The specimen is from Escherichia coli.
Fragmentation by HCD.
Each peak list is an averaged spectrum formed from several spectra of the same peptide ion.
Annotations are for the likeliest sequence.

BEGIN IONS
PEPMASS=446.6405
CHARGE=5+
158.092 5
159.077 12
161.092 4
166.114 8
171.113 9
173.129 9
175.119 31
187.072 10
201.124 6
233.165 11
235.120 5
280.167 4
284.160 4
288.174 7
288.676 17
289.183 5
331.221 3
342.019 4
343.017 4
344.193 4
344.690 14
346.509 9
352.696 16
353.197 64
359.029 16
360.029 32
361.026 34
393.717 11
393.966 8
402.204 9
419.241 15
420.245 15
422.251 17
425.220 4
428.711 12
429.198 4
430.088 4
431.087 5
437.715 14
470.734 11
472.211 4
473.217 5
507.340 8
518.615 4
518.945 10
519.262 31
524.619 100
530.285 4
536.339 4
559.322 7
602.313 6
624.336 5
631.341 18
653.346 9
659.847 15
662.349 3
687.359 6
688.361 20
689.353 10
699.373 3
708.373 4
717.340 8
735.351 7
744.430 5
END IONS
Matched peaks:
m/z 175.12: y1 +R
m/z 331.22: y2 +R
m/z 166.11: y2++
m/z 280.17: y4++ +VE
m/z 344.69: y5++ +E
m/z 402.20: y6++ +D
m/z 470.73: y7++ +H
m/z 519.26: y8++ +P
m/z 346.51: y8+++
m/z 659.85: y11++ +PAI
m/z 524.62: y13+++ +PR
m/z 624.34: y16+++ +LAD
m/z 653.35: y17+++ +S
m/z 171.11: b2 +VA
m/z 158.09: y1-NH3
m/z 602.31: y10-H2O++
m/z 419.24: internal AIPH
m/z 422.25: internal PRPA
Proposed sequence: VATSLADPRPAIPHDEVERR
Conf.: almost certain
Modifications: none
Calculated monoisotopic mass: 2228.1662 Da
Stretches of unproven order: V1-A2, L5-D7, P8-R9, P10-I12, V17-E18